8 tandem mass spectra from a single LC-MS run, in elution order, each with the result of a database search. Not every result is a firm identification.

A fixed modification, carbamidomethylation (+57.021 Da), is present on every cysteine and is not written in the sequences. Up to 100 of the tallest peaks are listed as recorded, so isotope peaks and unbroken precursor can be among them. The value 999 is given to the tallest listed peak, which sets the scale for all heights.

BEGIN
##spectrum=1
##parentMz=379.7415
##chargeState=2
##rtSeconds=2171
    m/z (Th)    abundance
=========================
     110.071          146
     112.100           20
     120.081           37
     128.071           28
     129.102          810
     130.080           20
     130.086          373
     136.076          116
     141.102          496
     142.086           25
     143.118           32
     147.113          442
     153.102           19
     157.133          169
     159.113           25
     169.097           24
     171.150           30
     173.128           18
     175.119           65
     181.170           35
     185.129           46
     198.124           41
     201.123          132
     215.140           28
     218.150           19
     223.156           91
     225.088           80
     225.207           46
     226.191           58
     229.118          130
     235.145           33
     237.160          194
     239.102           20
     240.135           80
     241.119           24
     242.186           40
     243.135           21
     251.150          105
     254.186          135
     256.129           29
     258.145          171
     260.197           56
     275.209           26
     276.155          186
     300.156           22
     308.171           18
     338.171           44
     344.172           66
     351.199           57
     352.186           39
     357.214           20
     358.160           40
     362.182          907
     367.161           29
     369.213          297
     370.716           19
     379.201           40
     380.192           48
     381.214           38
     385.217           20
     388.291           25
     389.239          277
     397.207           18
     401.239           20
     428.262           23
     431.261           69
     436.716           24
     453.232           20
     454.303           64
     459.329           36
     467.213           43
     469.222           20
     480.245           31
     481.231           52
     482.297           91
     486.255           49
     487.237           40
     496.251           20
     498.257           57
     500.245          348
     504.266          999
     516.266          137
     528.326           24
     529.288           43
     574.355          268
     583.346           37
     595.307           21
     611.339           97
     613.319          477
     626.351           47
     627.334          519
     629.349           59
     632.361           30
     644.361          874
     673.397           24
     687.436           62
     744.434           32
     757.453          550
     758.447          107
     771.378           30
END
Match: ALDALKK
Estimated probability: 80%
Identified fragments:
- y1-H2O, 129.10
- y1-NH3, 130.09
- y1, 147.11
- a2, 157.13
- b2, 185.13
- y2, 275.21
- b3, 300.16
- y3, 388.29
- y4, 459.33
- y5, 574.36
- y6, 687.44

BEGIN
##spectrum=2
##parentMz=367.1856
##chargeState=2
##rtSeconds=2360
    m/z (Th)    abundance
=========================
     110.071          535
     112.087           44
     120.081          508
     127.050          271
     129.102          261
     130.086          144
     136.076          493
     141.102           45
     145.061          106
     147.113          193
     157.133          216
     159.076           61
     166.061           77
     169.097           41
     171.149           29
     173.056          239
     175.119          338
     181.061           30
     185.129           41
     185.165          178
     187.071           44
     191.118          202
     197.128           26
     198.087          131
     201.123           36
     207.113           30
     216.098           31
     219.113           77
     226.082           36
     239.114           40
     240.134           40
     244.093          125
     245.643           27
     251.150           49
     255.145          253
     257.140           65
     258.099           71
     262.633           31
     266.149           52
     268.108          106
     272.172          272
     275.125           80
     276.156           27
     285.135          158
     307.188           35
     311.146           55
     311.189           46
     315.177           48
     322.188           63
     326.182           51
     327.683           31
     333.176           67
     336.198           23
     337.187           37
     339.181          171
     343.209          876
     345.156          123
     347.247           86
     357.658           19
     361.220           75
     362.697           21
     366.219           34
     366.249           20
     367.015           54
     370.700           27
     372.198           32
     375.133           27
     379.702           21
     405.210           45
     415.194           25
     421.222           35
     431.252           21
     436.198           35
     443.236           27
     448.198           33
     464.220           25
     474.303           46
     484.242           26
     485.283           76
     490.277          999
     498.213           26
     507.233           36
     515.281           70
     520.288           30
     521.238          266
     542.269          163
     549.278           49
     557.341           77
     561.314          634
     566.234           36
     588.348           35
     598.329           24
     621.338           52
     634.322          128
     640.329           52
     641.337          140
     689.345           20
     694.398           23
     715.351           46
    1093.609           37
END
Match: GDAFAPR
Estimated probability: 85%
Modified residues: none | Precursor error: +1.6 ppm | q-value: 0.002
Identified fragments:
- immonium R-NH3, 112.09
- immonium F, 120.08
- int AP-CO, 141.10
- a2, 145.06
- int DA-CO, 159.08
- int AP, 169.10
- b2, 173.06
- y1, 175.12
- int DA, 187.07
- int AF-CO, 191.12
- a3, 216.10
- int AF, 219.11
- b3-H2O, 226.08
- b3, 244.09
- y4^2, 245.64
- y2-NH3, 255.15
- y2, 272.17
- y3-NH3, 326.18
- y3, 343.21
- y4, 490.28
- y5, 561.31

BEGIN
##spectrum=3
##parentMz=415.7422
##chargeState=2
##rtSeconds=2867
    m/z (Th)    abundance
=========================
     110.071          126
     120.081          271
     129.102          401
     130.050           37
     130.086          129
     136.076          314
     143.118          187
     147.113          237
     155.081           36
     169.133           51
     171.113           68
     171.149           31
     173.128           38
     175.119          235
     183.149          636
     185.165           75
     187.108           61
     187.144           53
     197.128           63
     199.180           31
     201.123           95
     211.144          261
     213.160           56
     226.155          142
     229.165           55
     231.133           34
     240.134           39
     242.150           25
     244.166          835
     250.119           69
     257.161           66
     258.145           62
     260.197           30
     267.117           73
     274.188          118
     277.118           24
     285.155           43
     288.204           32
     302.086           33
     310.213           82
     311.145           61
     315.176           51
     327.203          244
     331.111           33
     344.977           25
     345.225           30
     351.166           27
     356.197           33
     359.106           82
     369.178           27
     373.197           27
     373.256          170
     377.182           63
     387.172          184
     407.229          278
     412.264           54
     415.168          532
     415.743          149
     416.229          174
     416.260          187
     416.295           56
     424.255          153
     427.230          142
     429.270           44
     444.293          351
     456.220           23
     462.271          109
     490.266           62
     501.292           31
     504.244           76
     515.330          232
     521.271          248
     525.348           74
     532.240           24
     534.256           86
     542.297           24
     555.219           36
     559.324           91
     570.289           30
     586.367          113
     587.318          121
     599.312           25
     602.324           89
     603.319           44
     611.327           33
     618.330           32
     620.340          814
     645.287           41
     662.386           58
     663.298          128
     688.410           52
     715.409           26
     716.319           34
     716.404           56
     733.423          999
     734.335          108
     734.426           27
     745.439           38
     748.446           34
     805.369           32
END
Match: PLVNYPK
Estimated probability: 90%
Modified residues: none | Precursor error: +0.1 ppm
Identified fragments:
- y1-H2O, 129.10
- y1-NH3, 130.09
- immonium Y, 136.08
- y1, 147.11
- a2, 183.15
- int LV-CO, 185.17
- b2, 211.14
- int LV, 213.16
- y2-H2O, 226.16
- y2, 244.17
- b3, 310.21
- int LVN, 327.20
- int VNY, 377.18
- y3, 407.23
- prec^2, 415.74
- b4, 424.26
- int LVNY, 490.27
- y4-NH3, 504.24
- y4, 521.27
- a5, 559.32
- b5-NH3, 570.29
- b5, 587.32
- y5-NH3, 603.32
- y5, 620.34
- y6-NH3, 716.40
- y6, 733.42
- y6 M+1, 734.43

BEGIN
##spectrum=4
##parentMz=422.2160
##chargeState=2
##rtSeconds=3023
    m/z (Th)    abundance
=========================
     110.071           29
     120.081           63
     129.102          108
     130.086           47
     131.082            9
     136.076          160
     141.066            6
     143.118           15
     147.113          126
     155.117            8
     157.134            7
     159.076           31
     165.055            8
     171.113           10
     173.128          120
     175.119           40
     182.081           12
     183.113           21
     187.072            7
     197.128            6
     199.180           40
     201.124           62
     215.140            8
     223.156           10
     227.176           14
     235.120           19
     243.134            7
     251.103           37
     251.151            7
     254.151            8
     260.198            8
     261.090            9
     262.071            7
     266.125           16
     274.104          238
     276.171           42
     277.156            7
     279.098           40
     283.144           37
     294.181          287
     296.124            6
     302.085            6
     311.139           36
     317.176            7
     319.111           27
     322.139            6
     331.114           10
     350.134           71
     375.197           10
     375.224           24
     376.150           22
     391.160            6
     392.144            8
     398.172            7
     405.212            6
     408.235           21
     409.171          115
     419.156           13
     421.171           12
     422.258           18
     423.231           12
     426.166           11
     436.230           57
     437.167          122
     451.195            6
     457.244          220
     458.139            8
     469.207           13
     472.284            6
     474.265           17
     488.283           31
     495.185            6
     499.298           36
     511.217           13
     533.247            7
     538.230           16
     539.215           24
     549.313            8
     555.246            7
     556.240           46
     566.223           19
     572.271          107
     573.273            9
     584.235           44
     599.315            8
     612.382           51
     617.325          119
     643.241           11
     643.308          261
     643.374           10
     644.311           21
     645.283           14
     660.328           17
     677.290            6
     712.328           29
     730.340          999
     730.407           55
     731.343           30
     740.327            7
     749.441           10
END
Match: ISADYFK
Estimated probability: 98%
Modified residues: none | Precursor error: +0.0 ppm | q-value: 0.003
Identified fragments:
- immonium F, 120.08
- y1-H2O, 129.10
- y1-NH3, 130.09
- int SA-CO, 131.08
- immonium Y, 136.08
- int SA-H2O, 141.07
- y1, 147.11
- int SA, 159.08
- a2, 173.13
- b2-H2O, 183.11
- int AD, 187.07
- b2, 201.12
- int DY-CO, 251.10
- b3-H2O, 254.15
- int SAD, 274.10
- y2-H2O, 276.17
- y2-NH3, 277.16
- int DY, 279.10
- int YF-CO, 283.14
- y2, 294.18
- int YF, 311.14
- int ADY, 350.13
- int DYF, 426.17
- int SADY, 437.17
- y3, 457.24
- y4-NH3, 555.25
- y4, 572.27
- y4 M+1, 573.27
- y5, 643.31
- y5 M+1, 644.31
- y6-H2O, 712.33
- y6, 730.34
- y6 M+1, 731.34

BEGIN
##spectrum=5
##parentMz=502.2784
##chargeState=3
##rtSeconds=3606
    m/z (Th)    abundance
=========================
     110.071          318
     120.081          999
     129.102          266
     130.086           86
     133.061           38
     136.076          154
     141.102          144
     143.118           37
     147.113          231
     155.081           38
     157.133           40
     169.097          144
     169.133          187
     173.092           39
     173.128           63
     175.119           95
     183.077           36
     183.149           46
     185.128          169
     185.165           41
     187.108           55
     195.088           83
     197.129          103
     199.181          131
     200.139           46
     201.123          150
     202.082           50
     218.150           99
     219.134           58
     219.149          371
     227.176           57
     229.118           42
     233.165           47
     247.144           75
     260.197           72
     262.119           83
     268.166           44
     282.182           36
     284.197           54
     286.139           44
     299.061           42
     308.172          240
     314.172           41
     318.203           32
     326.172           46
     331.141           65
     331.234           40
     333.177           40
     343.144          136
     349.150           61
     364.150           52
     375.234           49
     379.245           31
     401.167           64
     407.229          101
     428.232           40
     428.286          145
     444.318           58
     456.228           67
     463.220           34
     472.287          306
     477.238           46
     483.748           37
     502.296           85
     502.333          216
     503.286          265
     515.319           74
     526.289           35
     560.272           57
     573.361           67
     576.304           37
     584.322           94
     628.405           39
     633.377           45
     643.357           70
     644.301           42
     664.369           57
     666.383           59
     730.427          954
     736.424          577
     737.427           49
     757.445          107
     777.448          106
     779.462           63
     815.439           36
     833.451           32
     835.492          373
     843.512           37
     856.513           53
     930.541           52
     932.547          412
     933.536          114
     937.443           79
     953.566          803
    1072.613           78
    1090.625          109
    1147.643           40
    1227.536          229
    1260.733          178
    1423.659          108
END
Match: EAIFNSIPMNLKK
Estimated probability: 90%
Modified residues: none | Precursor error: +1.0 ppm | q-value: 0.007
Identified fragments:
- immonium F, 120.08
- y1-H2O, 129.10
- y1-NH3, 130.09
- y1, 147.11
- a2, 173.09
- b2-H2O, 183.08
- b3, 314.17
- int FNS-H2O, 331.14
- int PMN, 343.14
- int FNS, 349.15
- int IPMN, 456.23
- int PMNLK, 584.32
- y5, 633.38
- b6-H2O, 644.30
- y6, 730.43
- y7, 843.51
- y8, 930.54
Further peaks fit a co-eluting peptide: APVYEALLK/2 at m/z 502.30, with b2 169.10, y2 260.20, b3 268.17, y4 444.32, b5 560.27, y5 573.36, y6 736.42, y7 835.49, y8 932.55

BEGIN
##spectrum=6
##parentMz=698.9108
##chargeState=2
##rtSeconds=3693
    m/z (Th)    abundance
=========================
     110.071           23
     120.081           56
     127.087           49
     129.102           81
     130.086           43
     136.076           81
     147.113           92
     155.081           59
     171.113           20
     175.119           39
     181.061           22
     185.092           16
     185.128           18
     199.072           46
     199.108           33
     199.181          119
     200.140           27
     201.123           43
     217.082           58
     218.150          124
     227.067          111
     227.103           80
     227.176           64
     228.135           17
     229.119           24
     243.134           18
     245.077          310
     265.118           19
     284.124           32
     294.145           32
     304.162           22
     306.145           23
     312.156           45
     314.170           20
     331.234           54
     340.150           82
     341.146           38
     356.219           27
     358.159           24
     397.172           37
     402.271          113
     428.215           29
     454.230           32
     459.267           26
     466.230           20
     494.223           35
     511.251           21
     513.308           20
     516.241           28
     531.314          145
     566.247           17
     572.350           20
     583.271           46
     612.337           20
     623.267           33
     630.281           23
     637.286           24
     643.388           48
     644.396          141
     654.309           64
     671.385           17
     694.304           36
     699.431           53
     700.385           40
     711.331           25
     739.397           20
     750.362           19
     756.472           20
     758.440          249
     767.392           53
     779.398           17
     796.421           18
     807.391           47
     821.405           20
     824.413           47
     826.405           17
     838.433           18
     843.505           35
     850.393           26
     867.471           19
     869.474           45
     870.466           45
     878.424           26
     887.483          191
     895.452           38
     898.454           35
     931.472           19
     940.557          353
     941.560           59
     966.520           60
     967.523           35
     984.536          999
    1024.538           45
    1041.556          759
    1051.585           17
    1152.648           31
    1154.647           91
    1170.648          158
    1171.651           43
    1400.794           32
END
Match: IIETPSIALGQVR
Estimated probability: 90%
Modified residues: none | Precursor error: -1.1 ppm | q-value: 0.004
Identified fragments:
- y1, 175.12
- a2, 199.18
- b2, 227.18
- b3, 356.22
- y4, 459.27
- y5, 572.35
- y6, 643.39
- y7, 756.47
- y8, 843.51
- y9, 940.56
- y9 M+1, 941.56
- y11, 1170.65
- y11 M+1, 1171.65
Further peaks fit a co-eluting peptide: EDLGPENLEALAK/2 at m/z 699.86, with y1 147.11, y2 218.15, b2 245.08, y3 331.23, b3 358.16, y4 402.27, y5 531.31, y6 644.40, y7 758.44, y8 887.48, y9 984.54, y10 1041.56, y11 1154.65

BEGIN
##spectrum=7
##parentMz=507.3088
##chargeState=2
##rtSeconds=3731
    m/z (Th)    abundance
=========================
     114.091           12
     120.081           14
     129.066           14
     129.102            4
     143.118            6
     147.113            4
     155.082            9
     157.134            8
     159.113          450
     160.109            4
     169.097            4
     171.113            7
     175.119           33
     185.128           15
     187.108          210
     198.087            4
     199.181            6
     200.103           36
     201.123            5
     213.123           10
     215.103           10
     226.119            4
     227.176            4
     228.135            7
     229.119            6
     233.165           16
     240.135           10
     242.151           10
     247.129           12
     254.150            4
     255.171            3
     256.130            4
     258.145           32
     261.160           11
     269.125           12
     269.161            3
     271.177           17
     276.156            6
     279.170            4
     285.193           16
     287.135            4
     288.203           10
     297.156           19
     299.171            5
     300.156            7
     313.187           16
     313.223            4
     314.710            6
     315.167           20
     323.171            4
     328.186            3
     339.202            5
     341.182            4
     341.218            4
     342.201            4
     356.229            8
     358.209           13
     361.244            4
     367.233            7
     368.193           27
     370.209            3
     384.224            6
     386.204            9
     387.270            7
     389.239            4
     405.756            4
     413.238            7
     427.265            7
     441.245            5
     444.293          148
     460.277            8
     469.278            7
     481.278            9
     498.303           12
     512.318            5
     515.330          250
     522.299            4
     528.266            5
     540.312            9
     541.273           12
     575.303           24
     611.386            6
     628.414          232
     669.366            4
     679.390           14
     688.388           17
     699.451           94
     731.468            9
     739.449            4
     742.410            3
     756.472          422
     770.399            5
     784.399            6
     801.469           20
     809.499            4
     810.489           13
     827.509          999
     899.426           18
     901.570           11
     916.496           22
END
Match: EKQILNLR
Estimated probability: 85%
Modified residues: none | Precursor error: +0.1 ppm | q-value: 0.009
Identified fragments:
- y1, 175.12
- b2-H2O, 240.14
- b2, 258.15
- y2-NH3, 271.18
- y2, 288.20
- y5^2, 314.71
- int ILN, 341.22
- a3, 358.21
- b3-H2O, 368.19
- b3, 386.20
- int QILN, 469.28
- b4-H2O, 481.28
- prec-H2O^2, 498.30
- y4, 515.33
- y5-NH3, 611.39
- y5, 628.41
- y6-NH3, 739.45
- y6, 756.47
Further peaks fit a co-eluting peptide: VDLIDAIEK/2 at m/z 508.29, with y1 147.11, b2 215.10, y2 276.16, b3 328.19, y3 389.24, y4 460.28, y5 575.30, y6 688.39, y7 801.47, y8 916.50

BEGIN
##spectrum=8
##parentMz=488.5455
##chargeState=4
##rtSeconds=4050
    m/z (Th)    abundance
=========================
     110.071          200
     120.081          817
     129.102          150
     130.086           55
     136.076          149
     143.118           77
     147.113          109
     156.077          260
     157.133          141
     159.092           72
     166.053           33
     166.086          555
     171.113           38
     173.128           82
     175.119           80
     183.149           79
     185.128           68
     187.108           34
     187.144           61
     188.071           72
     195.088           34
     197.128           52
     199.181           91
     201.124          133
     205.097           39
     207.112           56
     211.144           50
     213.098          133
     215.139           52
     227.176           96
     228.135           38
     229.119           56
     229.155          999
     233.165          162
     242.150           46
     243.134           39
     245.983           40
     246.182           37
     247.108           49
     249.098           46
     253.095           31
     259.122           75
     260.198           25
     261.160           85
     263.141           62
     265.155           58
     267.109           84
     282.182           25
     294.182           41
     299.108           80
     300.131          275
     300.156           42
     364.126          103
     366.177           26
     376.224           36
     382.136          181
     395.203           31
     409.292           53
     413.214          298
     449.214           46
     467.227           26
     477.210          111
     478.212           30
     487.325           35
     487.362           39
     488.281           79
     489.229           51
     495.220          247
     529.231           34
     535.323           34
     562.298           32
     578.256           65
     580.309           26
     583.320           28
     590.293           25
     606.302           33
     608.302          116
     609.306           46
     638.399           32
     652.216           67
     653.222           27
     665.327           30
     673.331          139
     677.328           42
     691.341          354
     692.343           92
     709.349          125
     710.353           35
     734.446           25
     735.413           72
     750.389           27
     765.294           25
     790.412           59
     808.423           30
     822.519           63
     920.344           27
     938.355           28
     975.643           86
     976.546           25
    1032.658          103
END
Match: KYQWVTLPLALHGVVVK
Estimated probability: 55%
Identified fragments:
- immonium H, 110.07
- y1-H2O, 129.10
- y1-NH3, 130.09
- immonium Y, 136.08
- y1, 147.11
- immonium W, 159.09
- y3^2, 173.13
- y2-NH3, 229.16
- y2, 246.18
- int PLA, 282.18
- b6-NH3^2, 395.20
- int YQW, 478.21
- b4, 606.30
- y6, 638.40
- y8, 822.52
- y10, 1032.66

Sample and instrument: enzyme=trypsin. Source instrument: Orbitrap Exploris 480.